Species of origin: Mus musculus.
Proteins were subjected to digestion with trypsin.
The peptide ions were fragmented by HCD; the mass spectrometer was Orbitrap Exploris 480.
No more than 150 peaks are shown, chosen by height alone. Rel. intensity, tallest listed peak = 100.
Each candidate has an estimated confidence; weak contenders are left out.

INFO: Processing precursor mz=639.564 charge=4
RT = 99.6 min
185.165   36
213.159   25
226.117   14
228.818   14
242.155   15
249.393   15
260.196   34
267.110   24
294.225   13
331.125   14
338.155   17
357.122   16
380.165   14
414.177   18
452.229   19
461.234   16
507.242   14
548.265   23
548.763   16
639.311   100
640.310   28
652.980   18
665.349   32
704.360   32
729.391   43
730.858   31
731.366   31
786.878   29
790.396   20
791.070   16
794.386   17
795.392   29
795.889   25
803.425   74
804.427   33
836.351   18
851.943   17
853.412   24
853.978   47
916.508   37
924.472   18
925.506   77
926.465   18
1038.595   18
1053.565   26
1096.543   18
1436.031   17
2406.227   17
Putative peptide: WKHEQGSIEMFEHLVNSNELK
Match probability: 99%
Alternative assignments: -
Molecular formula: C113H171N31O35S | Intensity explained: 44% | Bond coverage: 10 of 20 | Neutral mass: 2554.227 Da | Stretches of unproven order: K2-S7, F11-E12, N16-E19, L20-K21
Interpreted peaks:
* 260.196 = y2
* 331.125 = internal SNE
* 414.177 = internal FEH
* 548.265 = b9++
* 548.763 = b9++ M+1
* 665.349 = y11++
* 704.360 = y6
* 730.858 = y12++
* 731.366 = y12++ M+1
* 786.878 = y13-NH3++
* 790.396 = y20+++
* 795.392 = y13++
* 795.889 = y13++ M+1
* 803.425 = y7
* 804.427 = y7 M+1
* 851.943 = y14++
* 853.412 = b7
* 916.508 = y8
* 926.465 = b15++
* 1053.565 = y9